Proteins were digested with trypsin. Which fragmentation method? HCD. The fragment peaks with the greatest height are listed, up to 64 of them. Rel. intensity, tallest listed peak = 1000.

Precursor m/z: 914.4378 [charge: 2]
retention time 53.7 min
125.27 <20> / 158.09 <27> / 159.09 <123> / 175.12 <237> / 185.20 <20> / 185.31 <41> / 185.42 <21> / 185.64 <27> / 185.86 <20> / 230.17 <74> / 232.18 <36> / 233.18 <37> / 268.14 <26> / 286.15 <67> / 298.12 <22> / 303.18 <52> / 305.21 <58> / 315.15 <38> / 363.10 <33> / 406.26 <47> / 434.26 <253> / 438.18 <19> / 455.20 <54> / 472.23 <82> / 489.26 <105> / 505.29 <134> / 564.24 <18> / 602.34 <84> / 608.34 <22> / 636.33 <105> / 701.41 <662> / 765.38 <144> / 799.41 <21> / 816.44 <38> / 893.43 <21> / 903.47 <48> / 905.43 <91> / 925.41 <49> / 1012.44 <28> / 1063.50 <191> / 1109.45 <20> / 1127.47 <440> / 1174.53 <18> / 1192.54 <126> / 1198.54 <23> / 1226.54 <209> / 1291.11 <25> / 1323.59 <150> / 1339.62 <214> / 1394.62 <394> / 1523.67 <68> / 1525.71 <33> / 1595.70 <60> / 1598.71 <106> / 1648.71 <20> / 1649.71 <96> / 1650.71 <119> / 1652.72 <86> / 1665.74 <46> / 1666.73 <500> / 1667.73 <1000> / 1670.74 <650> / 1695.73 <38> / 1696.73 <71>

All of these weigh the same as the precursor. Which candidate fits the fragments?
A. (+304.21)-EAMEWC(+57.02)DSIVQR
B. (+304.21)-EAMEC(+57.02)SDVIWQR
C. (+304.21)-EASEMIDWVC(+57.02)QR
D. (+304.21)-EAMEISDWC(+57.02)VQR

Option B: (+304.21)-EAMEC(+57.02)SDVIWQR. Ion types: b and y; matched: 12 for A, 21 for B, 7 for C and 11 for D.

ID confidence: confident
Fragment matches:
| m/z | ion |
|---|---|
| 175.12 | y1 +R |
| 303.18 | y2 +Q |
| 489.26 | y3 +W |
| 602.34 | y4 +I |
| 701.41 | y5 +V |
| 816.44 | y6 +D |
| 903.47 | y7 +S |
| 1063.50 | y8 +C(+57.02) |
| 1192.54 | y9 +E |
| 1323.59 | y10 +M |
| 1394.62 | y11 +A |
| 434.26 | b1 +(+304.21)-E |
| 505.29 | b2 +A |
| 636.33 | b3 +M |
| 765.38 | b4 +E |
| 925.41 | b5 +C(+57.02) |
| 1012.44 | b6 +S |
| 1127.47 | b7 +D |
| 1226.54 | b8 +V |
| 1339.62 | b9 +I |
| 1525.71 | b10 +W |
| 158.09 | y1-17 |
| 286.15 | y2-17 |
| 472.23 | y3-17 |
| 799.41 | y6-17 |
| 1174.53 | y9-18 |
| 1109.45 | b7-18 |
| 406.26 | a1 |
| 608.34 | a3 |
| 1198.54 | a8 |
| 905.43 | precursor-18^2+ |
| 315.15 | internal WQ |
| 363.10 | internal C(+57.02)SD |
| 159.09 | immonium W |
| 305.21 | whole tag |